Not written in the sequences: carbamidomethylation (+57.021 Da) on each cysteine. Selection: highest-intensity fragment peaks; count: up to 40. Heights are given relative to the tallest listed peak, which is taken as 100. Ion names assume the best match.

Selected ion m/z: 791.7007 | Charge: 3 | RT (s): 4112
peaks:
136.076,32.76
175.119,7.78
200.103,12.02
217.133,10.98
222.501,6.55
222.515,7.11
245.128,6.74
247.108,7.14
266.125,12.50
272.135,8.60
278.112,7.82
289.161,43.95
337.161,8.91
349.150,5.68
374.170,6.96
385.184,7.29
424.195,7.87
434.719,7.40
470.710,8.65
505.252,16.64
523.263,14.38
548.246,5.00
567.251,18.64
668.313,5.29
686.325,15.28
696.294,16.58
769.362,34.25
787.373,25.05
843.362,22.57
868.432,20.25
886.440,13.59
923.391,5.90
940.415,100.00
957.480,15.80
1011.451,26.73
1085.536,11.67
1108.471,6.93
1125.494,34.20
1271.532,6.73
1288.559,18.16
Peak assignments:
y7: 940.415
y2: 289.161
b8-H2O: 769.362
y9: 1125.494
imm(Y): 136.076
y8: 1011.451
b8: 787.373
y6: 843.362
b9-H2O: 868.432
y4: 567.251
y10: 1288.559
b6-H2O: 505.252
y5: 696.294
b10: 957.480
b7: 686.325
b6: 523.263
b9: 886.440
b3: 266.125
int. AQ: 200.103
b11: 1085.536
int. PF-CO: 217.133
b4: 337.161
y7 2+: 470.710
y2-NH3: 272.135
b5: 424.195
int. YN: 278.112
y1: 175.119
b9-H2O 2+: 434.719
b8-H2O 2+: 385.184
int. PFE: 374.170
y9-NH3: 1108.471
int. PF: 245.128
y10-NH3: 1271.532
y7-NH3: 923.391
int. YNA: 349.150
b7-H2O: 668.313
Proposed sequence: AGHASVYTVAQYNAPFEYDNR
Confidence in the match: secure
Also possible: n/a
PTMs: none
Chemical formula: C106H149N29O34
Error: -0.8 ppm
Explained intensity: 96%
Backbone bonds with an ion: 17 of 20
Protein: Heme-binding protein 2 (KK1_026527, A0A151SA36)
Protein positions: 186-206
Organism: Cajanus cajan
Precursor neutral mass: 2372.080 Da
Termini: one end was not made by the enzyme
Residues whose order the peaks leave open: A1-H3, Y18-D19

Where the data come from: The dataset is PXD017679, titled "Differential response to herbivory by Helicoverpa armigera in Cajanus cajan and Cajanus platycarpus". In terms of species, the sample is from Cajanus cajan. The sample: material: leaf. Protease used: trypsin. MS/MS acquired on Q Exactive HF.